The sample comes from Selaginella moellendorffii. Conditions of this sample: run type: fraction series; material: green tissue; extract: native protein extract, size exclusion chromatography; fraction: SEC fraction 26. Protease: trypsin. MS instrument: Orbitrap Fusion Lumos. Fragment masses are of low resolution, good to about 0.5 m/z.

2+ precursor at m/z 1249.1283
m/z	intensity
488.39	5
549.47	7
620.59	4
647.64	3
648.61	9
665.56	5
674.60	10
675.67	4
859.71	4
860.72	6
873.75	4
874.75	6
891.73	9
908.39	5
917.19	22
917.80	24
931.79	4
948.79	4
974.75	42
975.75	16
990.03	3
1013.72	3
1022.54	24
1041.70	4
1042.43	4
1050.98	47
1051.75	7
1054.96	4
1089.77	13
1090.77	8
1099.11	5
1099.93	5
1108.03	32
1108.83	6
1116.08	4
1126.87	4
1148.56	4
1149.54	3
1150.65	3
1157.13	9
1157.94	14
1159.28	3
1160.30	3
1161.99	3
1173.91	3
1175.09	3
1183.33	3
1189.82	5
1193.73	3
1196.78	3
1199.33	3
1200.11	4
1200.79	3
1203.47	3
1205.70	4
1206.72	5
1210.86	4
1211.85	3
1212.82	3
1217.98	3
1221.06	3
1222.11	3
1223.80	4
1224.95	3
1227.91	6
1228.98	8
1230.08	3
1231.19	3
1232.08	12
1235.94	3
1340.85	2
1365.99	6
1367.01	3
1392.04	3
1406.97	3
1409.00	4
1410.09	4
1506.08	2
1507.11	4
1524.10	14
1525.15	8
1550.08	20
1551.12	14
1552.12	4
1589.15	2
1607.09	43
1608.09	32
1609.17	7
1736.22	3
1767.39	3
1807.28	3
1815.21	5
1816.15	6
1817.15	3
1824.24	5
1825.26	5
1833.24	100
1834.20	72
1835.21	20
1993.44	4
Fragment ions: 488.39 y4, 647.64 b7-18, 648.61 b7-17, 665.56 b7, 674.60 y6, 675.67 y6+i, 860.72 y7, 873.75 b9-18, 874.75 b9-17, 891.73 b9, 917.19 y17(2+), 917.80 y8, 931.79 b10-17, 948.79 b10, 974.75 y9, 975.75 y9+i, 1050.98 y20(2+), 1089.77 y10, 1090.77 y10+i, 1157.13 y22(2+), 1217.98 a13, 1227.91 b13-18, 1228.98 b13-17, 1230.08 b13-17+i, 1365.99 y12, 1367.01 y12+i, 1392.04 b14-17, 1409.00 b14, 1410.09 b14+i, 1506.08 b15-18, 1507.11 b15-17, 1524.10 b15, 1525.15 b15+i, 1550.08 y14, 1551.12 y14+i, 1589.15 y15-18, 1607.09 y15, 1608.09 y15+i, 1736.22 y16, 1807.28 b18-17, 1815.21 y17-18, 1816.15 y17-17, 1817.15 y17-17+i, 1824.24 b18, 1825.26 b18+i, 1833.24 y17, 1834.20 y17+i
Interpretation: ALVNGPLPEGPSIYDGGWSVNQAR
Probability correct: 99%
Not ruled out: -
Calculated monoisotopic mass: 2496.2397 Da
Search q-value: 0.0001
Precursor neutral mass: 2496.242 Da